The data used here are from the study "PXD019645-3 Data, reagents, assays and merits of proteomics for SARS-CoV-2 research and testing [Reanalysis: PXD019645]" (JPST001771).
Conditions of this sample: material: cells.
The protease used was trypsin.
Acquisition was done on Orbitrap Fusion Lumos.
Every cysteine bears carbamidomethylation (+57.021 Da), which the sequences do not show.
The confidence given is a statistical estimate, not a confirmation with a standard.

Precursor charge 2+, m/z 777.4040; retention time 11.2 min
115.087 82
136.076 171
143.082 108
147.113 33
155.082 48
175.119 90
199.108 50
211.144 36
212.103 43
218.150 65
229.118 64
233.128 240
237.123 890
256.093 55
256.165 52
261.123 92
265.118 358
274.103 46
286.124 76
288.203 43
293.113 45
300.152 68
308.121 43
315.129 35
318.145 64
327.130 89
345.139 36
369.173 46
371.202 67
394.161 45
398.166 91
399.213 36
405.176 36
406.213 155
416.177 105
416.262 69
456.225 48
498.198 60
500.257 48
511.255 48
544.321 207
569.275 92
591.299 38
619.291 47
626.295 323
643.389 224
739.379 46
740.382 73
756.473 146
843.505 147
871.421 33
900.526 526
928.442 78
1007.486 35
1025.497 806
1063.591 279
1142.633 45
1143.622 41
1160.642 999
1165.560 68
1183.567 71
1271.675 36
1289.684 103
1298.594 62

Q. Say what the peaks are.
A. 175.119 is y1 +R | 288.203 is y2 +I | 416.262 is y3 +Q | 544.321 is y4 +Q | 643.389 is y5 +V | 756.473 is y6 +L | 843.505 is y7 +S | 900.526 is y8 +G | 1063.591 is y9 +Y | 1160.642 is y10 +P | 1289.684 is y11 +E | 265.118 is b2 +TY | 394.161 is b3 +E | 1142.633 is y10-H2O | 1143.622 is y10-NH3 | 1271.675 is y11-H2O | 237.123 is a2 | 233.128 is int(PY-CO) | 261.123 is int(PY) | 293.113 is int(YE) | 318.145 is int(PYG) | 405.176 is int(PYGS) | 136.076 is Imm-Y

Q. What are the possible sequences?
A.
1) TYEPYGSLVQQIR - 99%